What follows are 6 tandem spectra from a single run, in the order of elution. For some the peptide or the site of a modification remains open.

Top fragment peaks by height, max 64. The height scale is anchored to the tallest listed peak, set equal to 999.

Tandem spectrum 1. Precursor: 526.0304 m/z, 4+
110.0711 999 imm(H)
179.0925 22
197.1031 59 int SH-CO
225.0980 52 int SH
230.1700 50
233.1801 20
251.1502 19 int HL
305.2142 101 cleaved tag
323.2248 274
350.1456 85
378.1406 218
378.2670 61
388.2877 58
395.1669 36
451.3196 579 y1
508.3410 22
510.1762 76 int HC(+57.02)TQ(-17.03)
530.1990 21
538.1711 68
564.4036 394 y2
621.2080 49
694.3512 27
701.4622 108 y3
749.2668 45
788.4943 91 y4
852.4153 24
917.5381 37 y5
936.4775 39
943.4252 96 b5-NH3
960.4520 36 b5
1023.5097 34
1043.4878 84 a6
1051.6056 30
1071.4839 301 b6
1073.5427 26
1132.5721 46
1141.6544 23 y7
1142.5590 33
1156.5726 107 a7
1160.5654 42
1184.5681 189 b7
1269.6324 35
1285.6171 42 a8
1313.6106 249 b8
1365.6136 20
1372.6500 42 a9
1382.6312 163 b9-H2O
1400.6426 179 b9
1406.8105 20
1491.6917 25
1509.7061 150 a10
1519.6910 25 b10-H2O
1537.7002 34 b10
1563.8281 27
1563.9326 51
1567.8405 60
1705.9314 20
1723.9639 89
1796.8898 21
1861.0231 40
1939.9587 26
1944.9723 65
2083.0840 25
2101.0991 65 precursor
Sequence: (+304.21)-QEHC(+57.02)TQ(-17.03)LESHLK(+304.21), probability 0.55; alternatively (+304.21)-Q(-17.03)EHC(+57.02)TQLESHLK(+304.21), probability 0.15

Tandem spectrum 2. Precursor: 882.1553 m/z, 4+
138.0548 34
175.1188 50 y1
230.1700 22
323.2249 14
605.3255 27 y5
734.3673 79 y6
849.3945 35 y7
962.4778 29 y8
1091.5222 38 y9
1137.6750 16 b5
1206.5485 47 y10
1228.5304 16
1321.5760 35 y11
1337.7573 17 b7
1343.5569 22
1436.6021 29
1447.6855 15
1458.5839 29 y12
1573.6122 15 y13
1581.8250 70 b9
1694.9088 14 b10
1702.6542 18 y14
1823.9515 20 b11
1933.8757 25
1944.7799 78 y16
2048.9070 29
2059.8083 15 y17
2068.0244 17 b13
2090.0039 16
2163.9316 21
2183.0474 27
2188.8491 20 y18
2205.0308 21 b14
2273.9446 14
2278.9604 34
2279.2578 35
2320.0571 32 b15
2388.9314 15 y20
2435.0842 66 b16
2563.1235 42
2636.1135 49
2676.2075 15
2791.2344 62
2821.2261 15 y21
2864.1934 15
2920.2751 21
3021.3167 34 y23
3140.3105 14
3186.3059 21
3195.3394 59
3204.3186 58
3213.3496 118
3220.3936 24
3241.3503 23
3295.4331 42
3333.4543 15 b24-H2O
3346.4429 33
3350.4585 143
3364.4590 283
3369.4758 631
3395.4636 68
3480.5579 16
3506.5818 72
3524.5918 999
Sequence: (+304.21)-AEAEK(+304.21)AEEDLEEDDDDELDETLSER plus a sodium ion in place of a proton (+21.982 Da), site not determined, probability 0.90

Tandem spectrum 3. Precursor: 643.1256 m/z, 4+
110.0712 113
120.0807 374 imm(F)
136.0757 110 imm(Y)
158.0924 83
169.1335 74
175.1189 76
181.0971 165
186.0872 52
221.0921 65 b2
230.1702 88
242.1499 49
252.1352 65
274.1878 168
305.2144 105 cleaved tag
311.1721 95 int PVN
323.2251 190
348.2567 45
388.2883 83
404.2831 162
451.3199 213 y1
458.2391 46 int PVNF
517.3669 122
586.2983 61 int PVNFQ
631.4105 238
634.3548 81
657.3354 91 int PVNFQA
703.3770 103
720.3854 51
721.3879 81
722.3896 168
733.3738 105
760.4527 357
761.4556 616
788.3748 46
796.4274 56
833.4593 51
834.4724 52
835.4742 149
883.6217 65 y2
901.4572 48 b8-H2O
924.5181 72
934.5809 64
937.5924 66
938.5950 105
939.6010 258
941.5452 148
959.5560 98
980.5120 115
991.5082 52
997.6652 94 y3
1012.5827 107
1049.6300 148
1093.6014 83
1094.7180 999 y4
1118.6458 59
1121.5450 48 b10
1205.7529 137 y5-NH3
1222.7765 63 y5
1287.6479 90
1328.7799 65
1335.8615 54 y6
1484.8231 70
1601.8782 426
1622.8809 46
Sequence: YGLPVNFQAMLLQPNK(+304.21)K(+304.21), probability 0.99
Molecular formula: C107[13C]14H195N25[15N]4O29S
Calculated mass: 2568.4747 Da
Backbone bonds with an ion: 8 of 16
Residues whose order the peaks leave open: Y1-G2, L3-M10

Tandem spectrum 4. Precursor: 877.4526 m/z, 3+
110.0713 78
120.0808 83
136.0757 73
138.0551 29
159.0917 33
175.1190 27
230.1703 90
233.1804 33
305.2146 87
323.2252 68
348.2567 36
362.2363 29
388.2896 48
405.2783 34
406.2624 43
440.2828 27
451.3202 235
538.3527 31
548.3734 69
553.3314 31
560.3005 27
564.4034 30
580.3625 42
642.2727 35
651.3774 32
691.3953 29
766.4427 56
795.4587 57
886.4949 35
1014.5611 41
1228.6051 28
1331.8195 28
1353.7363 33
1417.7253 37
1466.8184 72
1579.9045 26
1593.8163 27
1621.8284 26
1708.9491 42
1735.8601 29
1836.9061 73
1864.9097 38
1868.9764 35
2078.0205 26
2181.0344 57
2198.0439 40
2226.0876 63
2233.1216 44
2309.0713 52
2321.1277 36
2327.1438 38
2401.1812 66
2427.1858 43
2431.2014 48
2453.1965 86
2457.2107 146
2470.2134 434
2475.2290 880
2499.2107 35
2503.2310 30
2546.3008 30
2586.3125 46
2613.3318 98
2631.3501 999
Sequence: unidentified

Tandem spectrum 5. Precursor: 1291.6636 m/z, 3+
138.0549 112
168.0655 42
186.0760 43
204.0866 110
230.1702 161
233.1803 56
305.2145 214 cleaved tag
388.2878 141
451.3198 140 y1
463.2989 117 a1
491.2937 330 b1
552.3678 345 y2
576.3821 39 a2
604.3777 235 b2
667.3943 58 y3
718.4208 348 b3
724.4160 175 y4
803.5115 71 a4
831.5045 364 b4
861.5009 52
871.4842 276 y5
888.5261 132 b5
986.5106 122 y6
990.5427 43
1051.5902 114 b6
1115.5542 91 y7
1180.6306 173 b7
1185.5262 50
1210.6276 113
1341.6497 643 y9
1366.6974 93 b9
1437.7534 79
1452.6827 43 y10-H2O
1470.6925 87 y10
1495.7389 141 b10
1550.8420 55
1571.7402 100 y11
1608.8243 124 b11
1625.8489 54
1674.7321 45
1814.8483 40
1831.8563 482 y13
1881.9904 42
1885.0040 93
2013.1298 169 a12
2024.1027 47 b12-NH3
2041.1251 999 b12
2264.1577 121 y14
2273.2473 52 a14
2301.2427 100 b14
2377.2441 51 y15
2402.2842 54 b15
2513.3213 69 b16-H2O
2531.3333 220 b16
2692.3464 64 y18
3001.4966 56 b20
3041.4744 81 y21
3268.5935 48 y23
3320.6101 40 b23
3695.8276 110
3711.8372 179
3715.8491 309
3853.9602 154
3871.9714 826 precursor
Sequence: (+304.21)-WINIGYEGEELK(+304.21)PYTEPEEDFGDTK(+304.21) at M+1, probability 0.99
Molecular formula: C158[13C]21H266N32[15N]6O56
Calculated mass: 3870.9662 Da
Backbone bonds with an ion: 21 of 24
Residues whose order the peaks leave open: G8-E9, P13-Y14, P17-E18

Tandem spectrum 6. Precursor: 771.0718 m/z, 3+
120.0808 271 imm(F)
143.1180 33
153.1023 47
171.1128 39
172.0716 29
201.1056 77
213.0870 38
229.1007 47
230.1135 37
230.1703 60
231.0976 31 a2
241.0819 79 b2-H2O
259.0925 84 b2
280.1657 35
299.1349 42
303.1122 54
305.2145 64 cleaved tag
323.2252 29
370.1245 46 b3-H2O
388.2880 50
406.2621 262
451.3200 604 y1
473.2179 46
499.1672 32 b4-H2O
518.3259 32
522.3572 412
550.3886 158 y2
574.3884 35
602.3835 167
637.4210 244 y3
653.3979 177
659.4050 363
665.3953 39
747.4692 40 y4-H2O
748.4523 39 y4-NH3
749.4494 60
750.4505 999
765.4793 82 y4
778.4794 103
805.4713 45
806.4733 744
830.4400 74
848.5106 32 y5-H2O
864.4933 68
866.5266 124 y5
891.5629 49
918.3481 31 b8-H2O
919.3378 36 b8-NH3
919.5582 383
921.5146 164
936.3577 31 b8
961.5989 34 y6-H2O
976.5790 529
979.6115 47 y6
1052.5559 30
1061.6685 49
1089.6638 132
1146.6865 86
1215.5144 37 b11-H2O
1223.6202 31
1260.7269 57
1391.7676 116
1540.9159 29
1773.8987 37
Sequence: EEEEFNTGPLSVLTQSVK(+304.21), probability 0.90
Molecular formula: C95[13C]7H164N22[15N]2O36
Calculated mass: 2310.1916 Da
Backbone bonds with an ion: 8 of 17
Residues whose order the peaks leave open: E3-G8, P9-V12

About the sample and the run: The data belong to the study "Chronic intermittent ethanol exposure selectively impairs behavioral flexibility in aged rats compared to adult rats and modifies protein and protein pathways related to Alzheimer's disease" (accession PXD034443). The sample derives from Rattus norvegicus. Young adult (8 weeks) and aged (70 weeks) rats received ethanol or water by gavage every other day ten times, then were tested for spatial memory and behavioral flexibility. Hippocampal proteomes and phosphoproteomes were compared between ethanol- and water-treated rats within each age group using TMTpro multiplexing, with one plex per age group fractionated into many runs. Recorded for this sample: material: hippocampus; time: young adult (8 weeks old at start); tmt mix: ethanol gavage and water gavage rats; fraction: 22. Proteins were subjected to digestion with trypsin. The measurements were made on Q Exactive HF.